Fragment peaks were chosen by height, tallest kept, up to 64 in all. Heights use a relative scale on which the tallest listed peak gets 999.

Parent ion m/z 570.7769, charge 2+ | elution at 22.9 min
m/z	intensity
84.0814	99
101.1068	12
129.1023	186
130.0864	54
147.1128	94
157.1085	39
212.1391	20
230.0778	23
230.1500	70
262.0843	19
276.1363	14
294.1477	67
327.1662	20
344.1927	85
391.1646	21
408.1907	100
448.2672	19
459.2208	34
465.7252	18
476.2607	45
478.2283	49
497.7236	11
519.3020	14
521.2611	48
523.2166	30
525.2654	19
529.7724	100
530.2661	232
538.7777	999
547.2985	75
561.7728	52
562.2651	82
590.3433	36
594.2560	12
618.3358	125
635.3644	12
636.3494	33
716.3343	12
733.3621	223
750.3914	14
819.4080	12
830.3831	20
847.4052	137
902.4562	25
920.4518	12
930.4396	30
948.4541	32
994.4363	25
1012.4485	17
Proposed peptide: RYGVAAN(+0.98)NM(+15.99)K
ID confidence: very high, 99%
Other candidates: none
Mods: deamidation on N7 and oxidation on M9; Monoisotopic mass: 1139.5393 Da; Bond coverage: 6 of 9; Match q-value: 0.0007; Protein's organism: Homo sapiens; Precursor neutral mass: 1139.539 Da
Peak annotations: Imm-K-NH3 = 84.08 | Imm-K = 101.11 | y(1)-H2O = 129.10 | y(1)-NH3 = 130.09 | y(1) = 147.11 | int. N(+0.98)N = 230.08 | y(2)-CH4SO = 230.15 | int. NM(+15.99) = 262.08 | y(2)-H2O = 276.14 | y(2) = 294.15 | y(3)-CH4SO = 344.19 | y(3)-NH3 = 391.16 | y(3) = 408.19 | a(4) = 448.27 | y(4)-CH4SO = 459.22 | b(4) = 476.26 | b(9)(2+) = 497.72 | a(5) = 519.30 | y(4) = 523.22 | b(5)-NH3 = 530.27 | prec-CH4SO(2+) = 538.78 | b(5) = 547.30 | prec-H2O(2+) = 561.77 | prec-NH3(2+) = 562.27 | a(6) = 590.34 | y(5) = 594.26 | b(6) = 618.34 | b(7)-NH3 = 716.33 | b(7) = 733.36 | a(8) = 819.41 | b(8)-NH3 = 830.38 | b(8) = 847.41 | y(9)-CH4SO = 920.45 | b(9)-CH4SO = 930.44 | b(9) = 994.44

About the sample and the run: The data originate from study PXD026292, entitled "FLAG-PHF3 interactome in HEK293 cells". Material from Homo sapiens was analysed. Experimental condition: strain: HEK293T; material: cells (anti-FLAG immunoprecipitate); time: 48 h after transfection. The protease here was trypsin. Precursors were fragmented using HCD; instrument: Q Exactive.